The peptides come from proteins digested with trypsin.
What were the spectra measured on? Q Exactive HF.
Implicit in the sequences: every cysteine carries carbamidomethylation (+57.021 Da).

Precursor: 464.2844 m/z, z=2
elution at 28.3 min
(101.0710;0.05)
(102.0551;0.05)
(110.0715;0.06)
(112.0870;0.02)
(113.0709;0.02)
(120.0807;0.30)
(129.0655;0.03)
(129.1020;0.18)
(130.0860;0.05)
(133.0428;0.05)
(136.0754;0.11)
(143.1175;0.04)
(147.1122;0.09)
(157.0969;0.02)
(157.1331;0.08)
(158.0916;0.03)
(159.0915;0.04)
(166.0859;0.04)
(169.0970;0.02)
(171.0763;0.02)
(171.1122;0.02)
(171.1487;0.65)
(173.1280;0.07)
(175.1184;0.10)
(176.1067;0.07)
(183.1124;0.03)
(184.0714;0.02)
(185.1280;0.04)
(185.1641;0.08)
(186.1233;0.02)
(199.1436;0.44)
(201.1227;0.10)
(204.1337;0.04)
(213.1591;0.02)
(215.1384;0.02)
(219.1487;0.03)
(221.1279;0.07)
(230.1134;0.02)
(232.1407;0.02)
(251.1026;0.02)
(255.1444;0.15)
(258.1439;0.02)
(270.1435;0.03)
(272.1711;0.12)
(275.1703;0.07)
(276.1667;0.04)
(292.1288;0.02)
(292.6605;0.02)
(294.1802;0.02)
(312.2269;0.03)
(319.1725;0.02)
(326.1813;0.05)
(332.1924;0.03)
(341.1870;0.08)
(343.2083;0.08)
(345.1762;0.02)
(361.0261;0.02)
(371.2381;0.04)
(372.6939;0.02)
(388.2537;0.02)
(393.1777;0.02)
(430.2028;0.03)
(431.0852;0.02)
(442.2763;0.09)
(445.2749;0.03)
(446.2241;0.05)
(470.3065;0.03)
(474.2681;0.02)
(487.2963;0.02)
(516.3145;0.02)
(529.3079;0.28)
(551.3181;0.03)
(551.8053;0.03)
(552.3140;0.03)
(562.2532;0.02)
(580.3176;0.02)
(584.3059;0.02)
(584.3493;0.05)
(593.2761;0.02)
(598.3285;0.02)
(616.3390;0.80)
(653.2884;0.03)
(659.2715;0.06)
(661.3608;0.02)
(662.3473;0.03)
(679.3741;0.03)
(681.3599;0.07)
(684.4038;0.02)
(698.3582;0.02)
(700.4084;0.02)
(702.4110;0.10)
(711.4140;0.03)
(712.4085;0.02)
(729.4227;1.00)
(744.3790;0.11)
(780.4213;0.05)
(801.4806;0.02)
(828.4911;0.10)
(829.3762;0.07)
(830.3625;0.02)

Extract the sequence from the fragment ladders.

The precursor at m/z 464.2844 with charge 2+ has a neutral mass of 926.554 Da.

y series, read from the C-terminus, beginning at water plus a proton (19.018):
y1 175.1184: +156.1006 = R
y2 272.1711: +97.0527 = P
y3 343.2083: +71.0372 = A
y4 442.2763: +99.0680 = V
y5 529.3079: +87.0316 = S
y6 616.3390: +87.0311 = S
y7 729.4227: +113.0837 = L/I
y8 828.4911: +99.0684 = V
Beyond the last y ion, up to the whole peptide (MH+): 99.07 = V

b ions in order from the N-terminus, measured from a proton (1.007):
b2 199.1436: +198.1363 = tentatively V + V
b3 312.2269: +113.0833 = L/I

Matched to VVISSVAPR, 926.555 Da calc. These steps cannot tell L from I.

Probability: 0.99
Explained peaks: 112.09 is Imm-R-NH3; 143.12 is int. VA-CO; 158.09 is y(1)-NH3; 169.10 is int. AP; 171.11 is int. VA; 171.15 is a(2); 173.13 is int. IS-CO; 175.12 is y(1); 183.11 is int. IS-H2O; 185.16 is int. VI-CO; 199.14 is b(2); 201.12 is int. IS; 213.16 is int. VI; 255.14 is y(2)-NH3; 258.14 is int. SVA; 272.17 is y(2); 312.23 is b(3); 326.18 is y(3)-NH3; 343.21 is y(3); 345.18 is int. SSVA; 442.28 is y(4); 529.31 is y(5); 598.33 is y(6)-H2O; 616.34 is y(6); 711.41 is y(7)-H2O; 729.42 is y(7); 828.49 is y(8)
Likely co-fragmented peptide: GAVGSIIGQK, 2+, precursor 465.27. Ions: 129.07 is b(2); 147.11 is y(1); 275.17 is y(2); 332.19 is y(3); 445.27 is y(4); 702.41 is y(7); 801.48 is y(8)